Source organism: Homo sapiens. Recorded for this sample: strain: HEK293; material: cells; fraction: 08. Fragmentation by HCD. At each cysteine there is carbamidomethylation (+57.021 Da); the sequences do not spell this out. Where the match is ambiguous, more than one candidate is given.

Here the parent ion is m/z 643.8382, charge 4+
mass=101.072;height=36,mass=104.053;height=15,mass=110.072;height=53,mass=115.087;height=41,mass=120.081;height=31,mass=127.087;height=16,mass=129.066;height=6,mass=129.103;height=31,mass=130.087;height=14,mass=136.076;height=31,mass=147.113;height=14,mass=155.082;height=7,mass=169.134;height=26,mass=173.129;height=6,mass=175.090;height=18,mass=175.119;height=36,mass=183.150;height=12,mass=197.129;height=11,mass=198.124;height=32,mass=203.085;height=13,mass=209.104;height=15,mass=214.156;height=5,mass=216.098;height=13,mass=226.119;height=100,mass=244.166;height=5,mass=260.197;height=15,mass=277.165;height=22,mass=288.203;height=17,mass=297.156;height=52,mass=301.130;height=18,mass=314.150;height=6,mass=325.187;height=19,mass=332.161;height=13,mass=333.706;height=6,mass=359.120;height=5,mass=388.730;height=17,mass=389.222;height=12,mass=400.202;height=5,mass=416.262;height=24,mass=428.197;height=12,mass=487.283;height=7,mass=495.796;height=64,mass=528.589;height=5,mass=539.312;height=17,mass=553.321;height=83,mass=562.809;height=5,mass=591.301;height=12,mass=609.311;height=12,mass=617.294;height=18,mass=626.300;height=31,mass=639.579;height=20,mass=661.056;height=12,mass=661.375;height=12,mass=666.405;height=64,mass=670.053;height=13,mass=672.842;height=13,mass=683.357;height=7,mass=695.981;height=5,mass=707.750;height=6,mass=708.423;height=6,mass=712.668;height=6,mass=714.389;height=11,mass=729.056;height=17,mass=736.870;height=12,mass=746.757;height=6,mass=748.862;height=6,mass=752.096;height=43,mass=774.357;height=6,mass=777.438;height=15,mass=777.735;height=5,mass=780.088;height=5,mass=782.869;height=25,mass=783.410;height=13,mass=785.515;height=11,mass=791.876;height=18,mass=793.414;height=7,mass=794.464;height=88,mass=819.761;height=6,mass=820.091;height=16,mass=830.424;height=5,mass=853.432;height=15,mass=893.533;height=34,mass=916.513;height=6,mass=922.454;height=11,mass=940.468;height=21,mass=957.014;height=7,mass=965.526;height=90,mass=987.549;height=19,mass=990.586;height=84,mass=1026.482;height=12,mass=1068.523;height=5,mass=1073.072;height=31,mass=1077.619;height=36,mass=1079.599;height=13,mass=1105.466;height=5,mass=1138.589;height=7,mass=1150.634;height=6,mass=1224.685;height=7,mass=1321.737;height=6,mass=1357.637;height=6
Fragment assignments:
175.119: y1 +R
288.203: y2 +L
416.262: y3 +Q
553.321: y4 +H
277.165: y4++
666.405: y5 +L
333.706: y5++
794.464: y6 +Q
893.533: y7 +V
990.586: y8 +P
495.796: y8++
1077.619: y9 +S
539.312: y9++
1224.685: y10 +F
1321.737: y11 +P
661.375: y11++
965.526: y17++
1073.072: y19++ +SQ
1138.589: y20++ +M
226.119: b2 +PQ
297.156: b3 +A
428.197: b4 +M
626.300: b12++
791.876: b15++ +PFS
777.438: y6-NH3
389.222: y6-NH3++
487.283: y8-NH3++
957.014: y17-NH3++
617.294: b12-H2O++
782.869: b15-H2O++
198.124: a2
400.202: a4
639.579: precursor-NH3++++
127.087: internal-GP-CO
155.082: internal-GP
169.134: internal-PV-CO
175.090: internal-AM-CO
197.129: internal-PV
203.085: internal-AM
216.098: internal-SQ
314.150: internal-SPF-H2O
325.187: internal-PVQ
332.161: internal-SPF
609.311: internal-PNRGPS
101.072: immonium Q
104.053: immonium M
110.072: immonium H
120.081: immonium F
Proposed peptide: PQAMSQPNRGPSPFSPVQLHQLR 99%
Mods: none | Molecular formula: C112H178N36O32S | Monoisotopic mass: 2571.3129 Da | Explained intensity: 69% | Cleavages seen: 15 of 22 | Source protein: SWI/SNF-related matrix-associated actin-dependent regulator of chromatin subfamily A member 2 (SMARCA2, P51531) | Organism: Homo sapiens | Stretches of unproven order: P1-Q2, S5-Q6, P7-S12